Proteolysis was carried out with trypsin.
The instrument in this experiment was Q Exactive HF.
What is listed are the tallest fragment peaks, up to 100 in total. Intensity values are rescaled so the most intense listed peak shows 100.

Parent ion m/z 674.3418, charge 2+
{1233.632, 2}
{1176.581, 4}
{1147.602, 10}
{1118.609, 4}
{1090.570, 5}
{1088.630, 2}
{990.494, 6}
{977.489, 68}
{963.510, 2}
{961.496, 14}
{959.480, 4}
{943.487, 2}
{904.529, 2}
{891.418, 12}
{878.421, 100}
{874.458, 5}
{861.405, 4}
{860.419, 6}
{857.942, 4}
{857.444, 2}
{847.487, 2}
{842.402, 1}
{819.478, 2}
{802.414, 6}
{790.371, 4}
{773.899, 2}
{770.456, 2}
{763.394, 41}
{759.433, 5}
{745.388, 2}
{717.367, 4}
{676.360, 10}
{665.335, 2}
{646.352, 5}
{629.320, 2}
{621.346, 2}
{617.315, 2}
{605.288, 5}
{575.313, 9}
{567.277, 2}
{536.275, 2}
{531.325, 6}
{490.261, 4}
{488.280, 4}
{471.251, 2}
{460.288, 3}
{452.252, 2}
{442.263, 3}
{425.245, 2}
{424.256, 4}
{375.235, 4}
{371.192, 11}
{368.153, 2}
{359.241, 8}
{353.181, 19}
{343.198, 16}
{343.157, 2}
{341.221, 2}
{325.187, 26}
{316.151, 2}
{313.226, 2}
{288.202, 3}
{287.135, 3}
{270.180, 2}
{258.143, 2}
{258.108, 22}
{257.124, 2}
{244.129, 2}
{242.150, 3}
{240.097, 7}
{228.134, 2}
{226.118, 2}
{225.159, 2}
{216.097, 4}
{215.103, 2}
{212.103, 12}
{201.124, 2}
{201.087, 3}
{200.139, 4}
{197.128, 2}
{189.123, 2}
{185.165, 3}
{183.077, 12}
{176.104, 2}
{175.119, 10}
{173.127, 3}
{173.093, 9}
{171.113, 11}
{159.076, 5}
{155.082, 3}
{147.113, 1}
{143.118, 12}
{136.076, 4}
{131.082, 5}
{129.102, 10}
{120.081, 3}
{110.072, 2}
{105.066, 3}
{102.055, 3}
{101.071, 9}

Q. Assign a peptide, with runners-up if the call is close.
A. EAGLVDSTSEAIR
Certainty: confident

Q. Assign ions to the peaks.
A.
| m/z | ion |
|---|---|
| 102.055 | a1 |
| 143.118 | internal GL-CO |
| 171.113 | internal GL |
| 173.093 | a2 |
| 175.119 | y1 |
| 183.077 | b2-H2O |
| 201.087 | b2 |
| 215.103 | internal VD |
| 240.097 | b3-H2O |
| 242.150 | internal AGL |
| 258.108 | b3 |
| 270.180 | internal GLV |
| 288.202 | y2 |
| 341.221 | internal AGLV |
| 343.198 | a4 |
| 353.181 | b4-H2O |
| 359.241 | y3 |
| 371.192 | b4 |
| 452.252 | b5-H2O |
| 471.251 | y4-NH3 |
| 488.280 | y4 |
| 567.277 | b6-H2O |
| 575.313 | y5 |
| 665.335 | precursor-H2O++ |
| 676.360 | y6 |
| 745.388 | y7-H2O |
| 763.394 | y7 |
| 860.419 | y8-H2O |
| 861.405 | y8-NH3 |
| 878.421 | y8 |
| 959.480 | y9-H2O |
| 977.489 | y9 |
| 1090.570 | y10 |
| 1147.602 | y11 |

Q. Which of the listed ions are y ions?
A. y1, y2, y3, y4, y5, y6, y7, y8, y9, y10 and y11.